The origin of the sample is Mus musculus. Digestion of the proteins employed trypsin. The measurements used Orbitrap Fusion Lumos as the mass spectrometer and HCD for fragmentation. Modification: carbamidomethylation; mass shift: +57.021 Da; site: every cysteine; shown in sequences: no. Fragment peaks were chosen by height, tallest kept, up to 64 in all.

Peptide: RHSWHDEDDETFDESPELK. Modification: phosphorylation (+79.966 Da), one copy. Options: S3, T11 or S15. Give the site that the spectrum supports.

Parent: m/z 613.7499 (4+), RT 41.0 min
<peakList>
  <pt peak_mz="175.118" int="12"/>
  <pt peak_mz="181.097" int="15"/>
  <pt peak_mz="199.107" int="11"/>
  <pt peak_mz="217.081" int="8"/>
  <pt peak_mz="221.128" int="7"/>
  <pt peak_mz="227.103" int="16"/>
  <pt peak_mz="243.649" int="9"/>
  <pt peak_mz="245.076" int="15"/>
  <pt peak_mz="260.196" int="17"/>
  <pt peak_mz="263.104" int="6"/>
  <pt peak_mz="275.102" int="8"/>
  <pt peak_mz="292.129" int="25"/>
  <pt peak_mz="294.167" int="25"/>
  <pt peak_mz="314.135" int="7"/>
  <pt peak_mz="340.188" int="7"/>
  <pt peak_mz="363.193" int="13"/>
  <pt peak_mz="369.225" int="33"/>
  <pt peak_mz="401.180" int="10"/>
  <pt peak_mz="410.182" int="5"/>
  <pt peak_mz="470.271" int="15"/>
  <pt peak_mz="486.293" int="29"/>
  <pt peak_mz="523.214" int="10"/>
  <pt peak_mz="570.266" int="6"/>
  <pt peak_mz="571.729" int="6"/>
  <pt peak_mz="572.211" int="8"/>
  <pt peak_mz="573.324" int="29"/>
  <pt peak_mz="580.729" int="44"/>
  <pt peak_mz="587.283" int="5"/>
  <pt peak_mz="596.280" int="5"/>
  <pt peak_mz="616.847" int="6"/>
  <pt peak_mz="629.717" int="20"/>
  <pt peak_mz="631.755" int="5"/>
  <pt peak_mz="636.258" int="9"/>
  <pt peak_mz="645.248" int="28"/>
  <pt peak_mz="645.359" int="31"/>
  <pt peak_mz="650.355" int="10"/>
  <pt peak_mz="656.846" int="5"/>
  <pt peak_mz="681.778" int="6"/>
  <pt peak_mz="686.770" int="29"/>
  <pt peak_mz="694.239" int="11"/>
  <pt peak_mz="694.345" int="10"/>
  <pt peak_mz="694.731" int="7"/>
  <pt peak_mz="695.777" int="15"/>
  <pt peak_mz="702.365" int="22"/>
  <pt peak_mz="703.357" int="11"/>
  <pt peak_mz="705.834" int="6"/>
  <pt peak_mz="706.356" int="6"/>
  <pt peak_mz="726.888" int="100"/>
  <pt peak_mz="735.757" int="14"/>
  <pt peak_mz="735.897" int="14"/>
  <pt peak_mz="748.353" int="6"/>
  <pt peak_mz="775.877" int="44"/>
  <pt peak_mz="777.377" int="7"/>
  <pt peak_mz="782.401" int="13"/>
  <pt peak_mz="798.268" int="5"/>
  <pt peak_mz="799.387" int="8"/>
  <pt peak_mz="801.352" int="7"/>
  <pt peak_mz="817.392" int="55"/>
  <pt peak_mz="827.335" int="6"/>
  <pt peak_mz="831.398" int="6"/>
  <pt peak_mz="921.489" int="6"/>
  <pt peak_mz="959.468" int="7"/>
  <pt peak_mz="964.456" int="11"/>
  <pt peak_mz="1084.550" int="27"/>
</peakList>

The modification is placed on S3, which gives RHS[Phospho]WHDEDDETFDESPELK. Checked against b9^2+ at 629.717 and b10^2+ at 694.239: S3 fits, no fit for T11. Ion evidence (y5 at 573.324, y6 at 702.365 and y7 at 817.392) fits S3, not S15.

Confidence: firm, 99%
Peak assignments: 243.649 y4^2+, 260.196 y2, 294.167 b2, 314.135 internal-ESP, 340.188 internal-PEL, 363.193 b3-98, 401.180 b6-98^2+, 486.293 y4, 523.214 b8-98^2+, 573.324 y5, 580.729 b9-98^2+, 629.717 b9^2+, 645.248 b10-98^2+, 694.239 b10^2+, 695.777 b11-98^2+, 702.365 y6, 735.757 b11-18^2+, 799.387 y7-18, 801.352 b6-98, 817.392 y7, 964.456 y8